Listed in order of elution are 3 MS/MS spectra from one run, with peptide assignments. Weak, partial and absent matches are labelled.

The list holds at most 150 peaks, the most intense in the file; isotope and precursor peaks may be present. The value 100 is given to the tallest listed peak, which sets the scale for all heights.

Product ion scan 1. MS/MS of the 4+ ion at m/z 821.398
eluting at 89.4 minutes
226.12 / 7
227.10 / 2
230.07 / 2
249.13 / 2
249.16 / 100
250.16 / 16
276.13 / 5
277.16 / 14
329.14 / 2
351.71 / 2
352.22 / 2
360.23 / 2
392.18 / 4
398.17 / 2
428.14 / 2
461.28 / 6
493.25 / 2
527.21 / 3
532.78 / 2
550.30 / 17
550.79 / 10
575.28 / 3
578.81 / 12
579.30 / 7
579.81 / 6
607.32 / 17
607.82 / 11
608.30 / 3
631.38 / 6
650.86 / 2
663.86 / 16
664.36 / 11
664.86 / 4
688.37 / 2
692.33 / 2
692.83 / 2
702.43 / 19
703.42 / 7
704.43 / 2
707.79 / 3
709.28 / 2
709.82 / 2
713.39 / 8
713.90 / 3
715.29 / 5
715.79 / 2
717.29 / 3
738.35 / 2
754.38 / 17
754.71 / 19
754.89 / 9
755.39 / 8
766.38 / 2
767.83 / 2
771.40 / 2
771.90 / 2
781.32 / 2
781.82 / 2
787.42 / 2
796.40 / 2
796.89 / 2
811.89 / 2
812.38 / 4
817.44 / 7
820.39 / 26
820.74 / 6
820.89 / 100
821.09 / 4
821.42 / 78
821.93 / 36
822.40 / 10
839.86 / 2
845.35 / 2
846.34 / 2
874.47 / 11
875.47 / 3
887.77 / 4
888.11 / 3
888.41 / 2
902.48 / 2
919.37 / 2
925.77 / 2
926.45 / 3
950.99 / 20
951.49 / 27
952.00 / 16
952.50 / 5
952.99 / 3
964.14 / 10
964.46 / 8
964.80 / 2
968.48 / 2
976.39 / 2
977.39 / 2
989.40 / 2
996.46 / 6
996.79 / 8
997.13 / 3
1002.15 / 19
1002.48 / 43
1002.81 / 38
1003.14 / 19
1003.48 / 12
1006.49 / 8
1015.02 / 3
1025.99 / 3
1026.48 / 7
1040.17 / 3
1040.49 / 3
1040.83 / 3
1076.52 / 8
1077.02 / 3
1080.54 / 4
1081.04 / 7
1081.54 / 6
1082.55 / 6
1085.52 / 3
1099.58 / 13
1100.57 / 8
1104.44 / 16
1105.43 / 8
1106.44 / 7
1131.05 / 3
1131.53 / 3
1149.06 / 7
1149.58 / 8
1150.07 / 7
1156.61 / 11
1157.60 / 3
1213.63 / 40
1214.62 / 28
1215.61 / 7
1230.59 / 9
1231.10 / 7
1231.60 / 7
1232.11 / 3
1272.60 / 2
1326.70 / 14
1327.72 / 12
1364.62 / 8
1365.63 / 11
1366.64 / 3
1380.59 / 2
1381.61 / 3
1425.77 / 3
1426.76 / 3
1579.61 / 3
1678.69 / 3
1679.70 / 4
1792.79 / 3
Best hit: YIDNDTVYHMQPSGSFVIGGPQGDAGLTGRK with an M+2 precursor (98%)
From protein: S-adenosylmethionine synthase (NEMVEDRAFT_v1g233095, A7SEP6)
Protein's organism: Nematostella vectensis
Order not shown by the fragments: Y1-I2, D5-V7, S13-F16, P21-Q22, G26-L27, G29-K31
Fragment annotation: 249.16: a2, 820.89: precursor^4, 1002.48: y29^3 isotope, 1213.63: y13, 1002.81: y29^3 2nd isotope, 1214.62: y13 isotope, 951.49: y20^2 isotope, 950.99: y20^2, 702.43: y7, 1003.14: y29^3 3rd isotope, 1002.15: y29^3, 550.30: y11^2, 607.32: y13^2, 1104.44: b9-NH3, 663.86: y14^2, 952.00: y20^2 2nd isotope, 250.16: a2 isotope, 277.16: b2, 1326.70: y14, 1099.58: y11, 578.81: y12^2, 1327.72: y14 isotope, 1156.61: y12, 874.47: y9, 664.36: y14^2 isotope, 607.82: y13^2 isotope, 550.79: y11^2 isotope, 1230.59: y24^2, 1100.57: y11 isotope, 1006.49: y21-NH3^2, 713.39: y15^2, 1231.10: y24^2 isotope, 1149.06: y23^2, 1231.60: y24^2 2nd isotope, 1081.04: y22^2 isotope, 226.12: int. QP, 817.44: y8, 1081.54: y22^2 2nd isotope, 631.38: y6, 461.28: y4, 952.50: y20^2 3rd isotope, 664.86: y14^2 2nd isotope, 392.18: b3, 1080.54: y22^2, 575.28: int. PSGSFV, 875.47: y9 isotope, 1232.11: y24^2 3rd isotope, 1015.02: y21^2, 1157.60: y12 isotope, 1131.53: b21-NH3^2, 1425.77: y15, 493.25: y10-NH3^2, 846.34: b15-NH3^2, 1380.59: b11, 766.38: y23^3, 925.77: y27^3, 329.14: int. PSGS, 919.37: b16-H2O^2, 398.17: int. PQGD, 902.48: y19^2, 351.71: y7^2, 360.23: y3, 230.07: int. DN, 352.22: y7^2 isotope

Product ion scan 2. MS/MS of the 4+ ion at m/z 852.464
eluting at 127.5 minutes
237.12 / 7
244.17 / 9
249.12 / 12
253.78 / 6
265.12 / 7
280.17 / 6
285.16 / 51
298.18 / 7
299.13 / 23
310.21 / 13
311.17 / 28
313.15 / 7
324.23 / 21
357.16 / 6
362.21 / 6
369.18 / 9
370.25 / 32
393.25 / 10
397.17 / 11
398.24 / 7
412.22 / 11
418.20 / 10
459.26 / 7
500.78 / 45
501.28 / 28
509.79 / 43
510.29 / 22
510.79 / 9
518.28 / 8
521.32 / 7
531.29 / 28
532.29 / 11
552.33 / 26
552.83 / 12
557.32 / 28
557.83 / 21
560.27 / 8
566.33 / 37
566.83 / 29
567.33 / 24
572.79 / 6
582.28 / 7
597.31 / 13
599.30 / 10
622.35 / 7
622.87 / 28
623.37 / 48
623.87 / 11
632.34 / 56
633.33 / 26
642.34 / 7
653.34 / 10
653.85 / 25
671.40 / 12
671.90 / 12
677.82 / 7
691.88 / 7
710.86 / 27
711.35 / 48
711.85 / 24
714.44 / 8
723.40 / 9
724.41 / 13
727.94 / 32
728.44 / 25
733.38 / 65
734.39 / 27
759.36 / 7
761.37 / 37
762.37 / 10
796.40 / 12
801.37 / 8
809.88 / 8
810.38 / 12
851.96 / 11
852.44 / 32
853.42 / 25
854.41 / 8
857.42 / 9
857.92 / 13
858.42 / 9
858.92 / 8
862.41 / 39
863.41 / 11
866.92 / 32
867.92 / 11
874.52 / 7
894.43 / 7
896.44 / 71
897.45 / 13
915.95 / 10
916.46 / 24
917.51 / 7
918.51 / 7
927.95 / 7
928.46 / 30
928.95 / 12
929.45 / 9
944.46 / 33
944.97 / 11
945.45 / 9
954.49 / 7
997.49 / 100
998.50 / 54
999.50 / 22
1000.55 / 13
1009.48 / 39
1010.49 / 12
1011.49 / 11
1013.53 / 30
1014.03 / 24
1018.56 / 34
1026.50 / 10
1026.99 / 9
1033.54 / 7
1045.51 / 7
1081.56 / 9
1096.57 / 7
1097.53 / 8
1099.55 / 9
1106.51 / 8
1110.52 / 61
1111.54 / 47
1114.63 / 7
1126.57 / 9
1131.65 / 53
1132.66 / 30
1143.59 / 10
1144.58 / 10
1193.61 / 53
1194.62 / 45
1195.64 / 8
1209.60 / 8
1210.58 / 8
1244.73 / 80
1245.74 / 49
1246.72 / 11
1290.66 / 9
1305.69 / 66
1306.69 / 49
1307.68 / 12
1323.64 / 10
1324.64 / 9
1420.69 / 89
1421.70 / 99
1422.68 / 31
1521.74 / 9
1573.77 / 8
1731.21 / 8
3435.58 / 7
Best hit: IPVIGGHSGVTILPLLSQTTPNVTFTQDELEK with an M+2 precursor (98%)
From protein: Malate dehydrogenase (NEMVEDRAFT_v1g248519, A7T1J0)
Protein's organism: Nematostella vectensis
Order not shown by the fragments: I1-V3, I4-V10, L16-T19, Q27-D28, E29-K32
Fragment annotation: 1421.70: y12 isotope, 1420.69: y12, 1244.73: b13, 1110.52: y9, 1131.65: b12, 1245.74: b13 isotope, 623.37: b13^2 isotope, 711.35: y12^2 isotope, 500.78: b11-H2O^2, 509.79: b11^2, 862.41: y7, 1009.48: y8, 566.33: b12^2, 761.37: y6, 1018.56: b11, 866.92: y15-H2O^2, 727.94: b15^2, 1132.66: b12 isotope, 566.83: b12^2 isotope, 557.32: b12-H2O^2, 501.28: b11-H2O^2 isotope, 311.17: int. PNV, 622.87: b13^2, 710.86: y12^2, 728.44: b15^2 isotope, 567.33: b12^2 2nd isotope, 711.85: y12^2 2nd isotope, 510.29: b11^2 isotope, 324.23: int. ILP, 557.83: b12-H2O^2 isotope, 310.21: b3, 1000.55: b11-H2O, 671.40: b14^2, 671.90: b14^2 isotope, 1010.49: y8 isotope, 851.96: precursor^4, 623.87: b13^2 2nd isotope, 863.41: y7 isotope, 412.22: int. TPNV, 1011.49: y8 2nd isotope, 1323.64: y11, 762.37: y6 isotope, 510.79: b11^2 2nd isotope, 1324.64: y11 isotope, 1521.74: y13, 1209.60: y10, 518.28: y4, 917.51: b10, 459.26: b10^2, 313.15: int. TPN, 918.51: b10 isotope

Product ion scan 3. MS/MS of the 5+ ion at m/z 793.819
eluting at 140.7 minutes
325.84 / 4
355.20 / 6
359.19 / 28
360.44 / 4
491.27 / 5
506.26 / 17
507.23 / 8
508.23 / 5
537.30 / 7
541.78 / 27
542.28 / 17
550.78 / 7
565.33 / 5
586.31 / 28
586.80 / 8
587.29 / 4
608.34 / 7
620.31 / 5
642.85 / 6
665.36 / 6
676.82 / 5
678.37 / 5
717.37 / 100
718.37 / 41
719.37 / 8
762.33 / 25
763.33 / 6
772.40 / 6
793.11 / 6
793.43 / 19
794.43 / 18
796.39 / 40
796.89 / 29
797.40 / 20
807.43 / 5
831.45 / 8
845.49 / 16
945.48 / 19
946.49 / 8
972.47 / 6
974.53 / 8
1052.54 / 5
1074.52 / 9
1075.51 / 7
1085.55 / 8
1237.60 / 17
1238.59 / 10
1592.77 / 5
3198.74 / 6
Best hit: ITAADVQTAASAALAAQPTPVAAAPIPGTVYEDIPLSNMR with an M+2 precursor (60%)
Fragment annotation: 717.37: y6, 718.37: y6 isotope, 796.39: y14^2, 796.89: y14^2 isotope, 359.19: y6^2, 797.40: y14^2 2nd isotope, 945.48: y8, 1237.60: y10, 1074.52: y9, 507.23: y4, 537.30: int. PTPVAA, 355.20: int. PGTV, 508.23: y4 isotope, 565.33: int. PIPGTV

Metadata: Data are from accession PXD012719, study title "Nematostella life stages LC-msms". Material from Nematostella vectensis was analysed. Digestion: trypsin. Note that the data were acquired on Q Exactive with HCD fragmentation.